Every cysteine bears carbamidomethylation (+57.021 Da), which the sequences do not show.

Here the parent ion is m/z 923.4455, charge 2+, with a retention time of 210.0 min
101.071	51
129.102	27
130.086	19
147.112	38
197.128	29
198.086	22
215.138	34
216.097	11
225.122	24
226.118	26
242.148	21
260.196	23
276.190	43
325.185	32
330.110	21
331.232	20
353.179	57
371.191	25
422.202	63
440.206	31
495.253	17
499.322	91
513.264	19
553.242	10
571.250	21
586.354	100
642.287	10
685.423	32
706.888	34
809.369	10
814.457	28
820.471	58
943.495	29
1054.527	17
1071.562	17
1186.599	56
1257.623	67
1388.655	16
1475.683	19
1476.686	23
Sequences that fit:
1. ELQSMADQEQ(+0.98)VSPAAIK, probability 0.99
Mods: deamidation on Q10 | Molecular formula: C77H128N20O30S | Calculated monoisotopic mass: 1844.8826 Da | Error: -3.3 ppm | Share of listed intensity explained: 72% | From protein: Pyrroline-5-carboxylate reductase 1, mitochondrial (PYCR1, P32322) | Taxon: Homo sapiens | Observed mass: 1844.876 Da | Order not fixed by the main ion series: E1-Q3, P13-A14
Annotated peaks: 101.071: immonium Q, 129.102: y1-H2O, 130.086: y1-NH3, 147.112: y1, 198.086: int(QS-H2O), 215.138: a2, 216.097: int(QS), 225.122: b2-H2O, 242.148: int(LQ), 260.196: y2, 331.232: y3, 353.179: b3-H2O, 371.191: b3, 440.206: b4-H2O, 499.322: y5, 571.250: b5-H2O, 586.354: y6, 642.287: b6-H2O, 685.423: y7, 814.457: y8, 943.495: y9, 1054.527: y10-NH3, 1071.562: y10, 1186.599: y11, 1257.623: y12, 1388.655: y13, 1475.683: y14, 1476.686: y14 isotope

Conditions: organism=Homo sapiens. The sample: extract: multidrug inhibitor bead kinase enrichment; method: 2 m monolithic silica-C18 column, Q Exactive. The sample was digested using trypsin. Method used for fragmentation: HCD.